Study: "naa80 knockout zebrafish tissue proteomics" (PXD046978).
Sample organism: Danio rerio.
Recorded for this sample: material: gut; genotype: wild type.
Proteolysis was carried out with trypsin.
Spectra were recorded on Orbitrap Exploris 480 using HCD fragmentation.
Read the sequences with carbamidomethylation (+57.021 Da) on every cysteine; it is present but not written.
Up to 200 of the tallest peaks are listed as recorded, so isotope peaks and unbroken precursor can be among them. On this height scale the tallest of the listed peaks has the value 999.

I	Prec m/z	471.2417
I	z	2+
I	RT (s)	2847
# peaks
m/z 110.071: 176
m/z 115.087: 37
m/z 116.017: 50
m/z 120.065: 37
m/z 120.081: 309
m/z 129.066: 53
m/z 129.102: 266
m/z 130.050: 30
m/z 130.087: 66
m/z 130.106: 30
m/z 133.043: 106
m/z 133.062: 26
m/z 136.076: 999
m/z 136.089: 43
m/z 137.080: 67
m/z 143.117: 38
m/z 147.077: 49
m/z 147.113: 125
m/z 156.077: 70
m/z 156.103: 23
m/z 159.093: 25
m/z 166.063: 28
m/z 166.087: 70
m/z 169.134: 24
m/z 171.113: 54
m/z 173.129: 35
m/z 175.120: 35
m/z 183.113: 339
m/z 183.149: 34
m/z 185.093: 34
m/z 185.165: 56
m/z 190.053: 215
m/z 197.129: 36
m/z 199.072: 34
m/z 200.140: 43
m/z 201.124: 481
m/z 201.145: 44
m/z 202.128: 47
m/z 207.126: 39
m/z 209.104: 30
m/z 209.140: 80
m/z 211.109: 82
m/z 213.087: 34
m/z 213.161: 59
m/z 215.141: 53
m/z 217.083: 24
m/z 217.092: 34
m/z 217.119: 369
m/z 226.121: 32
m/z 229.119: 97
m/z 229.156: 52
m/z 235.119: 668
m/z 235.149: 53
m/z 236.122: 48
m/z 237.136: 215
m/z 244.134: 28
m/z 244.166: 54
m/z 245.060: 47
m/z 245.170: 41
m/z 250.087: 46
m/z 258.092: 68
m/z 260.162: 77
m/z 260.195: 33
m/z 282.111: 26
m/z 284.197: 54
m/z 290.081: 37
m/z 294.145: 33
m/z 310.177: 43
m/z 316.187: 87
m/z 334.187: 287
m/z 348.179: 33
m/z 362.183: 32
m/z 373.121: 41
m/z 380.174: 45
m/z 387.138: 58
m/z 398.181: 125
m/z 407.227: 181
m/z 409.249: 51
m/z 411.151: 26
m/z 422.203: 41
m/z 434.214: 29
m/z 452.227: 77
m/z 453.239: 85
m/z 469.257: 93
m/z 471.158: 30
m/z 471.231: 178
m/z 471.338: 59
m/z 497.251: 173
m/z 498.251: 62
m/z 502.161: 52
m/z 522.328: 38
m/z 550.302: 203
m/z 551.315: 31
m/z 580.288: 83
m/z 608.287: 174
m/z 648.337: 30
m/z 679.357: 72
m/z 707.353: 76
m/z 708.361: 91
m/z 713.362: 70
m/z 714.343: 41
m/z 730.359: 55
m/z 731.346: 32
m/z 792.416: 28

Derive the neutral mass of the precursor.
Evaluating 2 × (m/z − 1.00728) gives 940.469 Da.

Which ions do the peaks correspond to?
immonium H (110.071); y1 (120.065); immonium Y (136.076); immonium Y M+1 (137.080); a2 (201.124); a2 M+1 (202.128); b2-H2O (211.109); y2 (217.119); b2 (229.119); y3 (316.187); internal-PHV (334.187); y6-H2O 2+ (348.179); internal-YPH (398.181); y4 (453.239); internal-VYPH (497.251); internal-VYPH M+1 (498.251); y5 (550.302); b5-H2O (608.287); b6-H2O (707.353); y6 (713.362)

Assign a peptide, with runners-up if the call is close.
EVYPHVPT, probability 99%

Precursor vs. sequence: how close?
Taking 471.2400 as the calculated m/z, the error equals +3.6 ppm.